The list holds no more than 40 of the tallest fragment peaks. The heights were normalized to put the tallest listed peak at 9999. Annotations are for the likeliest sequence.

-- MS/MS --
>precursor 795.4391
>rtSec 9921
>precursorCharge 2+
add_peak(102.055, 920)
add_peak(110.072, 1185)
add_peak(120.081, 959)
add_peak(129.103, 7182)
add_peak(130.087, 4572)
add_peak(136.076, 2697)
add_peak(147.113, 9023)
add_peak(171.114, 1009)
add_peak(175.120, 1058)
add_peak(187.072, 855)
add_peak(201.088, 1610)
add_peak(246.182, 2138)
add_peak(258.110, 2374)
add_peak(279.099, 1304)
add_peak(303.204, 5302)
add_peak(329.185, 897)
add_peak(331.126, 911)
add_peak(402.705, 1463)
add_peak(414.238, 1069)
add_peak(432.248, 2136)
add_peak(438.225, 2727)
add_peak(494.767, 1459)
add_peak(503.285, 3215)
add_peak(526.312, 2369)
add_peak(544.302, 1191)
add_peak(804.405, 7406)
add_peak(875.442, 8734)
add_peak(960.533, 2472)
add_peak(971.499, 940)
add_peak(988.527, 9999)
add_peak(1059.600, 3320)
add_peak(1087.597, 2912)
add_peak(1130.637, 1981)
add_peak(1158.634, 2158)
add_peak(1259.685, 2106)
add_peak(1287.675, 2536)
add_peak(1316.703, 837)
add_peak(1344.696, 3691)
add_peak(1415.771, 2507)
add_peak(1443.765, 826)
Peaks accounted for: [(147.113, "y1"), (246.182, "y2"), (303.204, "y3"), (432.248, "y4"), (503.285, "y5"), (526.312, "b5"), (804.405, "b7"), (402.705, "b7^2"), (875.442, "b8"), (438.225, "b8^2"), (988.527, "b9"), (494.767, "b9^2"), (1087.597, "b10"), (544.302, "b10^2"), (1158.634, "b11"), (1287.675, "b12"), (1344.696, "b13"), (1443.765, "b14"), (129.103, "y1-18"), (130.087, "y1-17"), (414.238, "y4-18"), (1415.771, "y14-18"), (971.499, "b9-17"), (960.533, "a9"), (1059.600, "a10"), (1130.637, "a11"), (1259.685, "a12"), (1316.703, "a13"), (171.114, "int(AV)"), (187.072, "int(DA)"), (201.088, "int(AE)"), (258.110, "int(AEG)"), (279.099, "int(YD)"), (102.055, "E immonium"), (136.076, "Y immonium")]
ID: RAQAVYDALVAEGVK [99%]
Modified residues: none
Calculated mass: 1588.8573 Da
Matched intensity: 96%
Cleavages seen: 9 of 14
Order not shown by the fragments: R1-V5, Y6-D7

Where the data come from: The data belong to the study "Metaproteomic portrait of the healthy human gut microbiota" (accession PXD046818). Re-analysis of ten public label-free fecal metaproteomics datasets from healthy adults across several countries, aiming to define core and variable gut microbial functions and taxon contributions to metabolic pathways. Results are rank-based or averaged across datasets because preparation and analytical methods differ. Recorded for this sample: organism: human gut metagenome; material: feces; clinical group: healthy. The digestion used trypsin. Fragmentation was carried out by HCD, with orbitrap as the instrument.